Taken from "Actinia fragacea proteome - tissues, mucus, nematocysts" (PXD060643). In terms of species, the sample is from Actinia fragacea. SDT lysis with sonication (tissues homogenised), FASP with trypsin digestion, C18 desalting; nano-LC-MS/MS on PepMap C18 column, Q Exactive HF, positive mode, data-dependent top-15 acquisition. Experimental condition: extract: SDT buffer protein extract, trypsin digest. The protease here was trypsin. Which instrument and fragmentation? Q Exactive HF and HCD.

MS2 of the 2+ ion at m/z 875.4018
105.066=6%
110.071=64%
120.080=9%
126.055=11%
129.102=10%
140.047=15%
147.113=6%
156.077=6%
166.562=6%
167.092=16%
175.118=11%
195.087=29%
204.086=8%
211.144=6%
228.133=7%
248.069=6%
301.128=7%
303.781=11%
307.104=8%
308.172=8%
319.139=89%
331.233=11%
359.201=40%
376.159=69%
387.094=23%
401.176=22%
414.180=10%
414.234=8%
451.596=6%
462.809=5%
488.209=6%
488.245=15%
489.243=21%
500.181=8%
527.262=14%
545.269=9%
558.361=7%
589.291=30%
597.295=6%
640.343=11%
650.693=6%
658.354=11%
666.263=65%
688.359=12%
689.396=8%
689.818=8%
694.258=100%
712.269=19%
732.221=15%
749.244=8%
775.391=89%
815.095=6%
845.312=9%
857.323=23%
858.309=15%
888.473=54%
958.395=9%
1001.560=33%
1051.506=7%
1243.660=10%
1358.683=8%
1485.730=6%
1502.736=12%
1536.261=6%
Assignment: SC(cam)GSDNQLISVTEPSR (prob. 99%)
Precursor mass error: -6.2 ppm; Matched intensity: 30%; Cleavages seen: 11 of 15; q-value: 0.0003; Precursor neutral mass: 1748.789 Da; Cleavage: one end was not made by the enzyme
Annotated peaks:
105.066=6% "n/a"
110.071=64% "n/a"
120.080=9% "n/a"
126.055=11% "n/a"
129.102=10% "n/a"
140.047=15% "n/a"
147.113=6% "n/a"
156.077=6% "n/a"
166.562=6% "n/a"
167.092=16% "n/a"
175.118=11% "y1"
195.087=29% "n/a"
204.086=8% "n/a"
211.144=6% "n/a"
228.133=7% "n/a"
248.069=6% "b2"
301.128=7% "n/a"
303.781=11% "n/a"
307.104=8% "n/a"
308.172=8% "n/a"
319.139=89% "n/a"
331.233=11% "n/a"
359.201=40% "y3"
376.159=69% "n/a"
387.094=23% "n/a"
401.176=22% "n/a"
414.180=10% "n/a"
414.234=8% "n/a"
451.596=6% "n/a"
462.809=5% "n/a"
488.209=6% "n/a"
488.245=15% "y4"
489.243=21% "n/a"
500.181=8% "n/a"
527.262=14% "n/a"
545.269=9% "n/a"
558.361=7% "n/a"
589.291=30% "y5"
597.295=6% "n/a"
640.343=11% "n/a"
650.693=6% "n/a"
658.354=11% "n/a"
666.263=65% "n/a"
688.359=12% "y6"
689.396=8% "n/a"
689.818=8% "n/a"
694.258=100% "n/a"
712.269=19% "n/a"
732.221=15% "b7-NH3"
749.244=8% "b7"
775.391=89% "y7"
815.095=6% "n/a"
845.312=9% "b8-NH3"
857.323=23% "n/a"
858.309=15% "n/a"
888.473=54% "y8"
958.395=9% "b9-NH3"
1001.560=33% "y9"
1051.506=7% "n/a"
1243.660=10% "y11"
1358.683=8% "y12"
1485.730=6% "n/a"
1502.736=12% "y14"
1536.261=6% "n/a"